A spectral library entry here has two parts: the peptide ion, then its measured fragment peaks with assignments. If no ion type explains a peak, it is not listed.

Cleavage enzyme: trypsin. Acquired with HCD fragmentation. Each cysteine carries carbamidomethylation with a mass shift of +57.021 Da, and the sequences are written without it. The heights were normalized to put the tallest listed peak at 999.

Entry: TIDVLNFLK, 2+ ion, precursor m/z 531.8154
120.0812	103	imm(F)
129.1025	77	y1-H2O
147.1128	74	y1
187.1444	999	a2
215.1397	103	b2
260.1976	62	y2
262.1202	30	internal-NF
330.1672	80	b3
375.2029	39	internal-LNF
407.2626	46	y3
442.2299	90	internal-DVLN
521.3104	65	y4
634.3918	95	y5
733.4528	68	y6
848.4882	368	y7
Confidence: 99%

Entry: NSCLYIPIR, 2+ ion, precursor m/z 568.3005
133.0432	281	imm(C(cam))
136.0757	237	imm(Y)
174.0877	221	a2
175.1193	391	y1
202.0828	182	b2
246.1268	157	internal-CL-CO
248.0704	94	internal-SC
274.1221	86	internal-CL
344.1034	102	b3-H2O
345.0885	100	b3-NH3
362.1142	262	b3
368.2287	212	y3-NH3
385.2567	694	y3
437.1892	68	internal-CLY
498.3400	395	y4
661.4043	999	y5
774.4891	600	y6
934.5201	441	y7
1021.5432	96	y8
Confidence: 99%

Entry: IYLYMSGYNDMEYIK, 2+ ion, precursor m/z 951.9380
249.1602	780	a2
260.1979	60	y2
267.1171	48	internal-YM-CO
277.1552	999	b2
295.1094	39	internal-YM
390.2401	265	b3
408.1959	69	internal-LYM
423.2597	83	y3
440.2203	117	internal-YLY
552.3014	67	y4
683.3411	95	y5
798.3810	48	y6
912.4121	112	y7
1075.4705	93	y8
1132.4963	224	y9
1219.5291	376	y10
1350.5715	303	y11
1513.6426	224	y12
1626.7107	91	y13
Confidence: 99%

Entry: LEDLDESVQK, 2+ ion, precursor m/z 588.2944
129.1025	394	y1-H2O
130.0863	143	y1-NH3
147.1133	210	y1
189.0871	201	internal-ES-CO
199.0717	122	internal-ES-H2O
201.1242	115	internal-DL-CO
215.1393	999	a2
217.0822	118	internal-ES
228.1352	46	internal-VQ
229.1176	49	internal-DL
243.1342	421	b2
245.0771	148	internal-ED
257.1604	96	y2-H2O
258.1444	200	y2-NH3
275.1723	221	y2
314.1004	45	internal-DES-H2O
332.1109	48	internal-DES
344.1438	56	internal-DLD
358.1619	378	b3
374.2416	121	y3
461.2726	214	y4
473.1889	68	internal-EDLD
590.3162	156	y5
705.3442	409	y6
818.4280	187	y7
916.4363	63	y8-NH3
933.4543	842	y8
1044.4867	81	y9-H2O
1062.4961	358	y9
Confidence: 99%